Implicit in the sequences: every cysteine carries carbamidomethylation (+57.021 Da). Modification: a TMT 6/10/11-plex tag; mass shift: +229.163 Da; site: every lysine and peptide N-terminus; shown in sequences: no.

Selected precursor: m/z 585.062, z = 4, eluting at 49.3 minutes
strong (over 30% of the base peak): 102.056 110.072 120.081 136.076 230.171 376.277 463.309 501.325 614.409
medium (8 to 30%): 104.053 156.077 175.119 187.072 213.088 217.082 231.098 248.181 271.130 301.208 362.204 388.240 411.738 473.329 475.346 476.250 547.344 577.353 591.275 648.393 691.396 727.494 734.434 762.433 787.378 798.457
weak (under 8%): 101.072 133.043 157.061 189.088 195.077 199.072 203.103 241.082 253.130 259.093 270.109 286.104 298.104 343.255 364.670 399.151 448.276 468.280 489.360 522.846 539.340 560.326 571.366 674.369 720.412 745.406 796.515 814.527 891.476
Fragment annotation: 376.277: y1 +K, 463.309: y2 +S, 577.353: y3 +N, 691.396: y4 +N, 762.433: y5 +A, 891.476: y6 +E, 388.240: b2 +GT, 501.325: b3 +I, 614.409: b4 +L, 727.494: b5 +I, 814.527: b6 +S, 560.326: y3-NH3, 674.369: y4-NH3, 745.406: y5-NH3, 796.515: b6-H2O, 473.329: a3, 102.056: E immonium, 230.171: tag ion
Putative peptide: GTILISSEEGETEANNSK (0.99)
Modifications: only the fixed ones
Chemical formula: C92[13C]8H167N23[15N]2O38
Share of listed intensity explained: 44%
Bond coverage: 11 of 17
Protein match: SUMO-activating enzyme subunit 2 (UBA2, A0A669EEJ5)
Neutral mass: 2336.219 Da

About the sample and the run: This one is from Oreochromis niloticus niloticus. Conditions of this sample: fraction: 5. Digest: trypsin. Acquired on Q Exactive with HCD.